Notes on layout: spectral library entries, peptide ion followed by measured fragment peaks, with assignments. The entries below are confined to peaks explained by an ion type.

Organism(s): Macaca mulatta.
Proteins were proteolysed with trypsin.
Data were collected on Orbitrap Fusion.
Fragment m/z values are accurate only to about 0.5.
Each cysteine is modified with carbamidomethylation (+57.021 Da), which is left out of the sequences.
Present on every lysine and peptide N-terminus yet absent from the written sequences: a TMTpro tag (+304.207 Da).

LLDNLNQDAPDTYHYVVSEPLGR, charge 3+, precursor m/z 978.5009
- 1230.7, 1000 (b8+)
- 852.4, 738 (y15++)
- 1301.7, 733 (b9+)
- 757.4, 628 (y7+)
- 1019.5, 583 (y9+)
- 1231.6, 583 (b8+ isotope)
- 856.5, 568 (y8+)
- 658.3, 524 (y6+)
- 1302.6, 463 (b9+ isotope)
- 646.4, 448 (b3+)
- 816.9, 447 (y14++)
- 1632.8, 445 (y14+)
- 1156.5, 413 (y10+)
- 1138.6, 346 (b17++)
- 1246.6, 344 (b19++)
- 958.0, 337 (b14++)
- 442.3, 328 (y4+)
- 1157.5, 306 (y10+ isotope)
- 1089.5, 302 (b16++)
- 1633.7, 301 (y14+ isotope)
- 873.5, 301 (b5+)
- 1039.5, 292 (b15++)
- 760.4, 280 (b4+)
- 857.5, 269 (y8+ isotope)
- 758.5, 256 (y7+ isotope)
- 1513.7, 243 (b11+)
- 1020.6, 213 (y9+ isotope)
- 1144.5, 179 (y20++)
- 659.4, 178 (y6+ isotope)
- 987.6, 176 (b6+)
- 1088.0, 150 (y19++)
- 711.4, 148 (y12++)
- 1319.6, 128 (y11+)
- 969.6, 116 (b6-H2O+)
- 1115.6, 112 (b7+)
Confidence in the match: fairly high, 90%

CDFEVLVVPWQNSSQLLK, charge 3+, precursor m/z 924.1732
- 1266.7, 1000 (b8+)
- 752.9, 644 (y10++)
- 1267.8, 600 (b8+ isotope)
- 584.4, 478 (b7++)
- 451.3, 471 (y1+)
- 1104.5, 351 (b16++)
- 634.0, 316 (b8++)
- 564.4, 279 (y2+)
- 1167.6, 262 (b7+)
- 1093.7, 226 (y7+)
- 1504.8, 217 (y10+)
- 802.5, 206 (y11++)
- 1168.7, 189 (b7+ isotope)
- 1068.7, 167 (b6+)
- 927.4, 167 (a5+)
- 892.7, 138 (y5+)
- 955.5, 134 (b5+)
Confidence in the match: high, 99%

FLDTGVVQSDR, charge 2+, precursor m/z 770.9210
- 861.4, 1000 (y8+)
- 680.4, 949 (b3+)
- 1366.8, 434 (b10+)
- 1089.6, 347 (y10+)
- 452.3, 185 (b1+)
- 976.6, 180 (y9+)
- 937.5, 166 (b6+)
- 761.9, 166 (p-H2O++)
- 1036.6, 165 (b7+)
- 681.4, 117 (b3+ isotope)
- 565.3, 110 (b2+)
- 1367.8, 97 (b10+ isotope)
- 838.4, 82 (b5+)
- 604.3, 76 (y5+)
- 760.4, 74 (y7+)
- 1164.7, 74 (b8+)
- 505.2, 55 (y4+)
- 938.5, 52 (b6+ isotope)
- 1090.4, 47 (y10+ isotope)
- 781.3, 44 (b4+)
- 424.3, 38 (a1+)
- 761.4, 37 (y7+ isotope)
- 587.3, 32 (y5-NH3+)
- 820.5, 32 (b5-H2O+)
Confidence in the match: high, 99%

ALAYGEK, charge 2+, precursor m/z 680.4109
- 800.5, 1000 (y4+)
- 637.4, 934 (y3+)
- 560.4, 849 (b3+)
- 871.6, 843 (y5+)
- 451.4, 773 (y1+)
- 984.6, 721 (y6+)
- 489.3, 602 (b2+)
- 723.5, 584 (b4+)
- 909.6, 581 (b6+)
- 376.2, 342 (b1+)
- 671.4, 330 (p-H2O++)
- 724.4, 289 (b4+ isotope)
- 580.5, 213 (y2+)
- 853.5, 151 (y5-H2O+)
- 985.6, 150 (y6+ isotope)
- 872.4, 147 (y5+ isotope)
- 561.4, 144 (b3+ isotope)
- 638.4, 137 (y3+ isotope)
- 910.5, 107 (b6+ isotope)
Confidence in the match: high, 99%